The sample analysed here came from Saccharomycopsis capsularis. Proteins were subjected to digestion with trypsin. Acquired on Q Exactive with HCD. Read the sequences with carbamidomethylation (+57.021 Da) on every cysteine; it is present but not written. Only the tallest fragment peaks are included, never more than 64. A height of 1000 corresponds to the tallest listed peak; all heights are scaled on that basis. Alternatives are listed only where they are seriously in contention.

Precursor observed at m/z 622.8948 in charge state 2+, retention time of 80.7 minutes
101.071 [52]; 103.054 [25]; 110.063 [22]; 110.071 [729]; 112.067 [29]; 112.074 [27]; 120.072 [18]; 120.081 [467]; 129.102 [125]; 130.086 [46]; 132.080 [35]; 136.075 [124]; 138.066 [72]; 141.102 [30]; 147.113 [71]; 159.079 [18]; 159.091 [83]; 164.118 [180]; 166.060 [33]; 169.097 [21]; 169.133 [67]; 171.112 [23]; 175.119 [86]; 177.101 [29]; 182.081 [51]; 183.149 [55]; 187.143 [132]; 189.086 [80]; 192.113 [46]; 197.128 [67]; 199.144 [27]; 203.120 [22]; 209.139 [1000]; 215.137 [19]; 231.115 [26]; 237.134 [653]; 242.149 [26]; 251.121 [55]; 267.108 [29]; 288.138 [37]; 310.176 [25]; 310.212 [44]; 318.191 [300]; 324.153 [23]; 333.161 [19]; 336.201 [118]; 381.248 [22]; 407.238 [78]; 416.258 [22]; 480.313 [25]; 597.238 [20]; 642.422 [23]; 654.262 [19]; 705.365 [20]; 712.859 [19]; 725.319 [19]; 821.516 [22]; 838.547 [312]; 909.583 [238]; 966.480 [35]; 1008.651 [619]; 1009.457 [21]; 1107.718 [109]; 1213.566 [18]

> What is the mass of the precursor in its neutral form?
(m/z − 1.00728) × 2 = 1243.775 Da.

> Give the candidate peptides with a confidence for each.
HVVAPVLIAGIR, firm

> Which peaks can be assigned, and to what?
110.071: H immonium | 141.102: internal AP-28 | 169.097: internal AP | 169.133: internal PV-28 | 171.112: internal VA | 175.119: y1 | 197.128: internal PV | 199.144: internal VV | 209.139: a2 | 237.134: b2 | 242.149: internal IAG | 310.212: internal PVL | 318.191: b3-18 | 336.201: b3 | 381.248: internal APVL | 407.238: b4 | 416.258: y4 | 642.422: y6 | 821.516: y8-17 | 838.547: y8 | 909.583: y9 | 1008.651: y10 | 1107.718: y11

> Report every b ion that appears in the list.
b2, b3 and b4.

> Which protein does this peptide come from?
Endonuclease LCL3 (DASC09_028880, A0AAV5QN32, Saccharomycopsis crataegensis), residues 191 to 202.